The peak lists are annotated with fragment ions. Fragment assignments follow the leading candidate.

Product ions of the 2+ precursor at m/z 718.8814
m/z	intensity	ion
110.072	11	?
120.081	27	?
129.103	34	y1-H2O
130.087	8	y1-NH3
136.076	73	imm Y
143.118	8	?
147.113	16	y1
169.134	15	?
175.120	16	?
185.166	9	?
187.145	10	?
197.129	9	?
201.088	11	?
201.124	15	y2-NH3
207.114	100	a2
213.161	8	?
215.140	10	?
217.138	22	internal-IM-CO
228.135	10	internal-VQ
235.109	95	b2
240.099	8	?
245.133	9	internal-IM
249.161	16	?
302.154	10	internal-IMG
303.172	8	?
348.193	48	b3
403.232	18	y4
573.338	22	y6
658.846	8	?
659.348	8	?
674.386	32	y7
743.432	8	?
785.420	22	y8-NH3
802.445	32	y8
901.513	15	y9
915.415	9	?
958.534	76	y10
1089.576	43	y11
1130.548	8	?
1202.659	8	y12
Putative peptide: AYIMGVQTGLNAAK, almost certain, 99%
Modifications: none
Chemical formula: C63H105N17O19S
Theoretical neutral mass: 1435.7493 Da
Bond coverage: 9 of 13
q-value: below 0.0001
Order not shown by the fragments: A1-Y2, G9-L10, N11-A13

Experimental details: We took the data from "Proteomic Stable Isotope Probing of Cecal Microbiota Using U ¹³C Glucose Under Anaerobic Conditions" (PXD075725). Sample conditions: organism: mouse cecal microbiota; treatment: 100% U-13C glucose labelling; medium: deoxygenated M9 medium with 0.3 g/L sodium thioglycolate; setting: anaerobic incubation. Protease used: trypsin. Fragmentation was carried out by HCD, with Orbitrap Fusion Lumos as the instrument.